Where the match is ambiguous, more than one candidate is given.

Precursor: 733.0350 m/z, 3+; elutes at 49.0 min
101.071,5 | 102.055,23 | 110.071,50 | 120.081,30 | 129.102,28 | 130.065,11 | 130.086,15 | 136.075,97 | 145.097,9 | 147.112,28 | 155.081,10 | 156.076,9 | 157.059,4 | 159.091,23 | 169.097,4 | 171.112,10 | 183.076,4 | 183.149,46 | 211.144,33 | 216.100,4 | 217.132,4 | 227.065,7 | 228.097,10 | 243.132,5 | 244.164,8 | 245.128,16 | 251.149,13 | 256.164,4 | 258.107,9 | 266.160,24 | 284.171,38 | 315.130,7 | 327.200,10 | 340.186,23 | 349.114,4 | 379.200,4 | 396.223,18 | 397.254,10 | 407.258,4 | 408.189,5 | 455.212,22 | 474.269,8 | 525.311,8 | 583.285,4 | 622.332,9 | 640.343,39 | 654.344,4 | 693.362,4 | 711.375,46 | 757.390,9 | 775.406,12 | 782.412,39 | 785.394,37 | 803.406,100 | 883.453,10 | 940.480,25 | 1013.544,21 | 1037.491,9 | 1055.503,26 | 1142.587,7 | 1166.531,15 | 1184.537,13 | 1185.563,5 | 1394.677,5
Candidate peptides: {"[Acetyl]-KGPAPFYPLEDGTAGEQLHK": "80%", "anything else": "20%"}
Marked peaks: imm Q at 101.071, imm E at 102.055, imm H at 110.071, imm F at 120.081, y1-H2O at 129.102, y1-NH3 at 130.086, imm Y at 136.075, y1 at 147.112, int GP at 155.081, int PA at 169.097, b1 at 171.112, int PL-CO at 183.149, int PL at 211.144, int PF-CO at 217.132, int LE at 243.132, int PF at 245.128, int LH at 251.149, int EQ at 258.107, y2-H2O at 266.160, y2 at 284.171, int GEQ at 315.130, int PLE at 340.186, b4-NH3 at 379.200, b4 at 396.223, y3 at 397.254, int PFY at 408.189, int PLED at 455.212, y4 at 525.311, b6-H2O at 622.332, b6 at 640.343, y6-H2O at 693.362, y6 at 711.375, a7 at 775.406, y7 at 782.412, b7-H2O at 785.394, b7 at 803.406, y8 at 883.453, y9 at 940.480, b9 at 1013.544, y10-H2O at 1037.491, y10 at 1055.503, b10 at 1142.587, y11-H2O at 1166.531, y13 at 1394.677

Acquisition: Peptides were produced with trypsin as the protease. Instrument: Q Exactive (fragmentation by HCD).